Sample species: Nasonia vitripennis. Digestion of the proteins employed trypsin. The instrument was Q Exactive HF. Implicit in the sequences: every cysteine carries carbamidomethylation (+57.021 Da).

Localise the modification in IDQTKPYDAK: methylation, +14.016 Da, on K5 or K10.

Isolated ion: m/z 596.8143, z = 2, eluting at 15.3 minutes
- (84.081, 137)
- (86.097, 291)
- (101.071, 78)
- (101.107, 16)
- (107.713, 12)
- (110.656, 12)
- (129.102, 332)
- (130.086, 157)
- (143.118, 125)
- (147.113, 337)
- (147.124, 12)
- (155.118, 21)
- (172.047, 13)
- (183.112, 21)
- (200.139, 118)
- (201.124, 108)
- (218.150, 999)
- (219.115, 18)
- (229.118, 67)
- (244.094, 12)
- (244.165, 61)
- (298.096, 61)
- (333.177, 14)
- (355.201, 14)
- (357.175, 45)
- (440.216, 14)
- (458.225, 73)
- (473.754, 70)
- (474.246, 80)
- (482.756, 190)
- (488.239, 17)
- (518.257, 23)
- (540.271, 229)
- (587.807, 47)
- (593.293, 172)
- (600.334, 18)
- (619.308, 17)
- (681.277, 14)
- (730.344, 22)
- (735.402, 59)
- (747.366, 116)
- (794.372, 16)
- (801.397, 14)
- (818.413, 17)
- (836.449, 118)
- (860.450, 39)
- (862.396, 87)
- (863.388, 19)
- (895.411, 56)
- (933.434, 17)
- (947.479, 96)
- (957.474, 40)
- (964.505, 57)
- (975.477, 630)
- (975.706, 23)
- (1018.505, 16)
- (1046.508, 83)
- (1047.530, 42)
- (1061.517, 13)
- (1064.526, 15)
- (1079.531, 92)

K5, not K10, is consistent with y1 at 147.113, y2 at 218.150 and b8 at 975.477. Modified at K5: IDQTK[Methyl]PYDAK.

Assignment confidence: fairly confident
Peak labels: 84.08 = imm. K-NH3; 86.10 = imm. L/I; 101.07 = imm. Q; 101.11 = imm. K; 129.10 = y1-H2O; 130.09 = y1-NH3; 147.11 = y1; 200.14 = y2-H2O; 201.12 = a2; 218.15 = y2; 229.12 = b2; 244.09 = int(DQ); 244.17 = int(TK[Methyl]); 333.18 = y3; 357.18 = b3; 440.22 = b4-H2O; 458.23 = b4; 473.75 = y8-H2O(2+); 474.25 = y8-NH3(2+); 482.76 = y8(2+); 488.24 = b8(2+); 518.26 = int(K[Methyl]PYD); 540.27 = y9(2+); 587.81 = parent-H2O(2+); 593.29 = y5; 600.33 = b5; 735.40 = y6; 836.45 = y7; 860.45 = b7; 947.48 = y8-NH3; 957.47 = b8-H2O; 964.51 = y8; 975.48 = b8; 1046.51 = b9; 1061.52 = y9-H2O; 1079.53 = y9